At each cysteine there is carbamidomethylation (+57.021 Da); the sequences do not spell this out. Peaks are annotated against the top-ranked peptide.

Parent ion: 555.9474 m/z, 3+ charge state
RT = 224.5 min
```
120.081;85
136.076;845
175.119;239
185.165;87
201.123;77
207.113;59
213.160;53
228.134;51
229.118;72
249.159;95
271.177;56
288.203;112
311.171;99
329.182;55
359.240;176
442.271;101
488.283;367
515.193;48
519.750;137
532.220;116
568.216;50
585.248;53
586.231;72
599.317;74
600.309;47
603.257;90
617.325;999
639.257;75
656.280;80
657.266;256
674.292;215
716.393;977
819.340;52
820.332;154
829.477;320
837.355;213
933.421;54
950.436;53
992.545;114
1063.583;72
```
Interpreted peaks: 175.119: y1 +R, 288.203: y2 +L, 359.240: y3 +A, 488.283: y4 +E, 617.325: y5 +E, 716.393: y6 +V, 829.477: y7 +L, 992.545: y8 +Y, 1063.583: y9 +A, 532.220: b5, 603.257: b6 +A, 674.292: b7 +A, 837.355: b8 +Y, 950.436: b9 +L, 271.177: y2-NH3, 599.317: y5-H2O, 515.193: b5-NH3, 585.248: b6-H2O, 586.231: b6-NH3, 656.280: b7-H2O, 657.266: b7-NH3, 819.340: b8-H2O, 820.332: b8-NH3, 933.421: b9-NH3, 185.165: internal-LV-CO, 201.123: internal-VE-CO, 213.160: internal-LV, 228.134: internal-NL, 229.118: internal-VE, 136.076: immonium Y
Best candidate: SCGNLAAYLVEEALR, probability 0.99
Modified residues: only the fixed ones; Formula: C71H116N20O24S; Calculated monoisotopic mass: 1664.8192 Da; Error: +0.7 ppm; Intensity explained: 88%; Backbone bonds with an ion: 10 of 14; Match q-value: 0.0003; Neutral mass: 1664.820 Da

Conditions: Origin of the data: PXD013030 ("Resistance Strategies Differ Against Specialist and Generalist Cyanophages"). Conditions of this sample: organism: Synechococcus; treatment: cyanophage infection. Proteolysis: trypsin. The mass spectrometer used was Q Exactive, with HCD as the fragmentation method.